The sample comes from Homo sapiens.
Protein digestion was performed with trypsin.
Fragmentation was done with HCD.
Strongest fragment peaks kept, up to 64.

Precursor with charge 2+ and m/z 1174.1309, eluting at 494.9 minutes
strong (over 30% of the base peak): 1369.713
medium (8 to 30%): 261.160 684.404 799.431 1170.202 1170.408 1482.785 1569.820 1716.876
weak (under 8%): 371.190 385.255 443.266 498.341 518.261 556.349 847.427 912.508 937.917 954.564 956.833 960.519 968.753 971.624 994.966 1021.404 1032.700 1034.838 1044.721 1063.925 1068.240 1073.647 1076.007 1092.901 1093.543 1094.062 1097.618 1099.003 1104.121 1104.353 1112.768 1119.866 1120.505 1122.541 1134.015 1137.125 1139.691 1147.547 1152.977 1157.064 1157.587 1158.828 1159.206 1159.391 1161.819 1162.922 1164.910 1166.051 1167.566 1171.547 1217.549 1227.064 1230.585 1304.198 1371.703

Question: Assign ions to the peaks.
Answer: 261.160 b2, 371.190 internal-LEQ, 385.255 y3, 498.341 y4, 518.261 internal-FLEQ, 684.404 y6, 799.431 y7, 847.427 b7-H2O, 912.508 y8, 960.519 b8-H2O, 1369.713 y12, 1482.785 y13, 1569.820 y14, 1716.876 y15

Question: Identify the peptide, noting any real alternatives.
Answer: LFLEQFSIPTC[Carbamidomethyl]VLN[Deamidated]GELPLR
How sure: 99%
Could also be: nothing close

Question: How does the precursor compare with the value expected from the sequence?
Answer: Taking 1174.1220 as the calculated m/z, the error equals +7.6 ppm.

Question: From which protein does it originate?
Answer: Probable ATP-dependent RNA helicase DDX56 (DDX56, Q9NY93), residues 276 to 295.